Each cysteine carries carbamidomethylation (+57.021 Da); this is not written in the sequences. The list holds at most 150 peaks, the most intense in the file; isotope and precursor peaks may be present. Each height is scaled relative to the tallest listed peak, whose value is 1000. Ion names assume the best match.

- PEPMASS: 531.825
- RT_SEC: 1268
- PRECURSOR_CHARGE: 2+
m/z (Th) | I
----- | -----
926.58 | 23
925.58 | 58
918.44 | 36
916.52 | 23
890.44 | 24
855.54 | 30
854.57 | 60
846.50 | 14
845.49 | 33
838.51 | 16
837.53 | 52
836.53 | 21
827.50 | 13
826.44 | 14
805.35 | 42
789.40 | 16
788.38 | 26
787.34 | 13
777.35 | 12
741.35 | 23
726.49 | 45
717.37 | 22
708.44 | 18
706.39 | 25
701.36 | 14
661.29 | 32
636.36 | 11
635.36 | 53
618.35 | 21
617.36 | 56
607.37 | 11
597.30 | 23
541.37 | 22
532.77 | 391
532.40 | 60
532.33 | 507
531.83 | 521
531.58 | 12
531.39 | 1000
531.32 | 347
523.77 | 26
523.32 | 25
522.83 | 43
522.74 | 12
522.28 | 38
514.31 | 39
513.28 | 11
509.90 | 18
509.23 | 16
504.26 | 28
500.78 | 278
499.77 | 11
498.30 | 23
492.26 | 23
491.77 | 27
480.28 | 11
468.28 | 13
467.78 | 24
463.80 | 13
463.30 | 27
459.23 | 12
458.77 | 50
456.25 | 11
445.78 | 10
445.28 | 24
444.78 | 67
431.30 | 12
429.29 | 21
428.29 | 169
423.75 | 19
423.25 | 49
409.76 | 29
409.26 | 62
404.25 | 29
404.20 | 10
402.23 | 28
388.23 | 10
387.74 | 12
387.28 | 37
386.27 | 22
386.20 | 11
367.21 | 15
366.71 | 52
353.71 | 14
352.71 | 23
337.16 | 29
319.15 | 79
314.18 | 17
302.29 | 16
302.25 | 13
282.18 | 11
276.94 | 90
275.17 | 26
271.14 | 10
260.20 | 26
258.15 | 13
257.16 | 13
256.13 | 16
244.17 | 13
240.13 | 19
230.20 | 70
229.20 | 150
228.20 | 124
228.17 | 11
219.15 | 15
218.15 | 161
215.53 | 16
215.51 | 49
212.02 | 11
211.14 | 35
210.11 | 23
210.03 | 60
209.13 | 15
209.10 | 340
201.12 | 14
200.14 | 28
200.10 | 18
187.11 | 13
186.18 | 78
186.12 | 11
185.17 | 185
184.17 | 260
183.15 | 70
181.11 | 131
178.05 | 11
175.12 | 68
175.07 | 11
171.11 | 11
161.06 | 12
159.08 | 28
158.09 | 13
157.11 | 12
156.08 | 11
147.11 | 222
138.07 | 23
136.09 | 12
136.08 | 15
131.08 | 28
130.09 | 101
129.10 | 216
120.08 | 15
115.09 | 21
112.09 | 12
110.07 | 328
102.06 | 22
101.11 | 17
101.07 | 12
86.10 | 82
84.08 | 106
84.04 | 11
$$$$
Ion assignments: 147.11 is y1, 218.15 is y2, 428.29 is y4, 541.37 is y5, 726.49 is y7, 925.58 is y9, 463.30 is y9++, 209.10 is b2, 337.16 is b3, 522.28 is b5, 635.36 is b6, 366.71 is b7++, 423.25 is b8++, 458.77 is b9++, 129.10 is y1-H2O, 130.09 is y1-NH3, 200.14 is y2-H2O, 201.12 is y2-NH3, 319.15 is b3-H2O, 504.26 is b5-H2O, 617.36 is b6-H2O, 827.50 is b8-H2O, 181.11 is a2, 531.83 is p++, 183.15 is LP-CO internal, 186.12 is GK internal, 200.10 is AQ internal, 211.14 is LP internal, 282.18 is PIA internal, 314.18 is QGK internal, 84.04 is Imm-Q-NH3, 84.08 is Imm-K-NH3, 86.10 is Imm-L/I, 101.07 is Imm-Q, 101.11 is Imm-K, 110.07 is Imm-H, 210.11 is b2 13C, 219.15 is y2 13C, 367.21 is b7++ 13C, 423.75 is b8++ 13C, 429.29 is y4 13C, 463.80 is y9++ 13C, 532.33 is p++ 13C
Leading candidate: HAQGKLPIAK, probability 99%
PTMs: none
Formula: C48H83N15O12
Matched intensity: 43%
Bonds covered: 8 of 9
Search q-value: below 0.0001
Protein: 60S ribosomal protein L17 (Esi_0263_0041, D7FU31)
Residues: 69-78
Precursor neutral mass: 1061.635 Da
Order taken from the database: G4-K5

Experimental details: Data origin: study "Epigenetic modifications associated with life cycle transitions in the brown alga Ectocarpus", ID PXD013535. organism=Ectocarpus siliculosus. Sample details: strain: Ec32; material: histones from isolated nuclei; extract: acid-extracted histones, SDS-PAGE gel band, protease digest. Proteins were cut into peptides with trypsin. Tandem mass spectra were obtained on Q Exactive HF-X by means of HCD fragmentation.